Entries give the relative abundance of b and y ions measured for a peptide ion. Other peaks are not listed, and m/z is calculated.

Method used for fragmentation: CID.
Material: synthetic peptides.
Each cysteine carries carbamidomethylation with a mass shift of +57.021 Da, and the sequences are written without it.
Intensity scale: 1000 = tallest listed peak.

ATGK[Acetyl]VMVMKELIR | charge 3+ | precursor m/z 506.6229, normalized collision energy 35
173.0921  40 "b2"
175.1190  10 "y1"
329.7159  10 "y5²⁺"
395.2362  20 "y6²⁺"
400.2191  20 "b4"
401.2871  10 "y3"
444.7704  40 "y7²⁺"
494.7696  330 "b9²⁺"
530.3297  30 "y4"
559.8248  130 "y9²⁺"
644.8776  40 "y10²⁺"
658.4246  60 "y5"
673.3884  1000 "y11²⁺"
723.9122  60 "y12²⁺"
729.3964  340 "b7"

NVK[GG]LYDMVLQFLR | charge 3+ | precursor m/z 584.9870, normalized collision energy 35
175.1190  40 "y1"
214.1186  130 "b2"
282.1686  50 "y4²⁺"
285.1739  10 "b4²⁺"
288.2030  130 "y2"
338.7107  300 "y5²⁺"
388.2449  80 "y6²⁺"
424.2191  40 "b6²⁺"
435.2714  570 "y3"
453.7651  80 "y7²⁺"
456.2565  130 "b3"
489.7393  180 "b7²⁺"
511.2786  90 "y8²⁺"
539.2735  660 "b8²⁺"
563.3300  910 "y4"
569.3406  190 "b4"
592.8102  10 "y9²⁺"
595.8156  120 "b9²⁺"
649.3523  140 "y10²⁺"
659.8448  310 "b10²⁺"
676.4141  1000 "y5"
732.4039  90 "b5"
733.3790  310 "b11²⁺"
770.4213  920 "y11²⁺"
775.4825  180 "y6"
789.9211  80 "b12²⁺"
819.9554  30 "y12²⁺"
847.4308  80 "b6"
906.5229  30 "y7"
978.4713  150 "b7"
1021.5499  20 "y8"
1077.5398  190 "b8"
1190.6238  20 "b9"

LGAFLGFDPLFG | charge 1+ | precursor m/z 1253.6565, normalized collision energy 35
389.2183  10 "b4"
433.2445  60 "y4"
502.3024  40 "b5"
548.2715  30 "y5"
559.3239  30 "b6"
706.3923  80 "b7"
752.3614  50 "y7"
821.4192  520 "b8"
865.4454  120 "y8"
918.4720  40 "b9"
1012.5139  60 "y9"
1031.5560  390 "b10"
1083.5509  30 "y10"
1140.5724  20 "y11"
1178.6245  1000 "b11"

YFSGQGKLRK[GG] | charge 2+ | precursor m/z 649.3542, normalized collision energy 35
261.1557  60 "y1"
311.1390  110 "b2"
358.2323  10 "y5²⁺"
398.1711  50 "b3"
417.2568  180 "y2"
422.2616  20 "y6²⁺"
450.7723  170 "y7²⁺"
455.1925  20 "b4"
494.2883  1000 "y8²⁺"
519.2800  40 "b9²⁺"
530.3409  280 "y3"
567.8226  360 "y9²⁺"
583.2511  80 "b5"
640.2725  310 "b6"
658.4359  80 "y4"
715.4573  510 "y5"
768.3675  40 "b7"
843.5159  90 "y6"
881.4516  70 "b8"
900.5374  190 "y7"
987.5694  410 "y8"
1037.5527  110 "b9"

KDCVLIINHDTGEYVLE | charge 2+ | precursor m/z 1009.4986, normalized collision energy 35
503.2282  20 "b4"
523.2762  20 "y4"
588.7620  10 "y10²⁺"
616.3123  80 "b5"
645.3041  10 "y11²⁺"
655.3321  10 "b11²⁺"
683.8428  10 "b12²⁺"
701.8461  20 "y12²⁺"
709.3403  20 "y6"
729.3964  180 "b6"
748.3641  100 "b13²⁺"
758.3881  10 "y13²⁺"
807.9223  40 "y14²⁺"
810.3880  30 "y7"
829.8958  380 "b14²⁺"
842.4804  220 "b7"
879.4300  750 "b15²⁺"
887.9376  40 "y15²⁺"
925.4149  30 "y8"
935.9720  1000 "b16²⁺"
945.4511  50 "y16²⁺"
956.5234  70 "b8"
1062.4739  60 "y9"
1093.5823  60 "b9"
1176.5167  170 "y10"
1208.6093  100 "b10"
1289.6008  140 "y11"
1309.6569  50 "b11"
1366.6783  30 "b12"
1402.6849  70 "y12"
1495.7209  90 "b13"
1515.7689  40 "y13"
1658.7843  30 "b14"
1757.8527  20 "b15"
1774.8680  20 "y15"

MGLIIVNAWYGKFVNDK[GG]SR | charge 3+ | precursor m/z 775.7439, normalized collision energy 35
302.1533  160 "b3"
310.1616  20 "y4²⁺"
367.1830  10 "y5²⁺"
415.2374  80 "b4"
416.7172  10 "y6²⁺"
490.2514  30 "y7²⁺"
504.2889  50 "y3"
528.3214  80 "b5"
554.2989  40 "y8²⁺"
582.8096  70 "y9²⁺"
619.3158  40 "y4"
627.3898  70 "b6"
664.3413  70 "y10²⁺"
673.8681  50 "b12²⁺"
733.3588  160 "y5"
741.4327  40 "b7"
747.4023  80 "b13²⁺"
757.3810  200 "y11²⁺"
792.8995  80 "y12²⁺"
796.9365  30 "b14²⁺"
812.4698  30 "b8"
832.4272  40 "y6"
849.9210  130 "y13²⁺"
853.9580  20 "b15²⁺"
899.4552  660 "y14²⁺"
911.4714  20 "b16²⁺"
955.9972  1000 "y15²⁺"
979.4955  60 "y7"
998.5492  30 "b9"
1012.5392  390 "y16²⁺"
1032.5404  50 "b17²⁺"
1069.0813  30 "y17²⁺"
1076.0564  20 "b18²⁺"
1097.5920  120 "y18²⁺"
1107.5906  10 "y8"
1161.6125  20 "b10"
1164.6119  10 "y9"